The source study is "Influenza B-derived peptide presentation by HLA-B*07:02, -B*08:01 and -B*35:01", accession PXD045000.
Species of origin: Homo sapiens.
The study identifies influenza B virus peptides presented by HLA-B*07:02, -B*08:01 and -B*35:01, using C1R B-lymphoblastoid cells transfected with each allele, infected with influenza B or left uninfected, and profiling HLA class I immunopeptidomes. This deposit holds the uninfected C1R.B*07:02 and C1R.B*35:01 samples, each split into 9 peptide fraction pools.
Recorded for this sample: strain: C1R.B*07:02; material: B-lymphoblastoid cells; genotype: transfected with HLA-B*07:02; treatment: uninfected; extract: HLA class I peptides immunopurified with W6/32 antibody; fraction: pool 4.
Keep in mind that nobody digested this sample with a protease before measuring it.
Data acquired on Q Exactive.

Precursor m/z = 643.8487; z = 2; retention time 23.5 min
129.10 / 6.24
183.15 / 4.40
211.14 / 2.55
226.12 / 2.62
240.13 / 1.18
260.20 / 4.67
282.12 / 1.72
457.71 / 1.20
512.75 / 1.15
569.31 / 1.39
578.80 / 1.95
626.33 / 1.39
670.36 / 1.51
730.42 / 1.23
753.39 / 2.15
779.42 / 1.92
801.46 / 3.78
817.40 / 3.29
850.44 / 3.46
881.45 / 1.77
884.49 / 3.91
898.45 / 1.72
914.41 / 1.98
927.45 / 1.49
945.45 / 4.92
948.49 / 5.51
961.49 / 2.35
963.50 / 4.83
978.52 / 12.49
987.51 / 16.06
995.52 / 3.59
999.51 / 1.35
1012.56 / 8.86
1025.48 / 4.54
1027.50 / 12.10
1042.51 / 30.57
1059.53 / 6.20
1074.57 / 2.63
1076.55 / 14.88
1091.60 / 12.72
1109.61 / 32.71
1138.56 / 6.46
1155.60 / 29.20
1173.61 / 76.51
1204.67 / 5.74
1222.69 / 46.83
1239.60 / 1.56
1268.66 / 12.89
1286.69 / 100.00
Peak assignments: y2 +KL = 260.20, y6 = 730.42, y7 +A = 801.46, y8 +M[+15.9949] = 948.49, y9 +Q = 1076.55, y10 +P = 1173.61, b2 +LP = 211.14, b8 = 898.45, b9 +E = 1027.50, b10 +K = 1155.60, y8-CH4SO = 884.49, y9-CH4SO = 1012.56, y9-NH3 = 1059.53, y10-CH4SO = 1109.61, y10-NH3++ = 578.80, b9-CH4SO = 963.50, b10-CH4SO = 1091.60, b10-NH3 = 1138.56, a2 = 183.15, a9 = 999.51, prec = 1286.69
Rank 1: LPQM[+15.9949]ARANEKL
Estimated confidence: 0.99
Alternative assignments: none found
Mods: oxidation on M4 | Formula: C54H95N17O17S | Precursor mass error: +1.2 ppm | Matched intensity: 65% | Bond coverage: 8 of 10 | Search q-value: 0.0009 | Residues the ladder does not order: R6-N8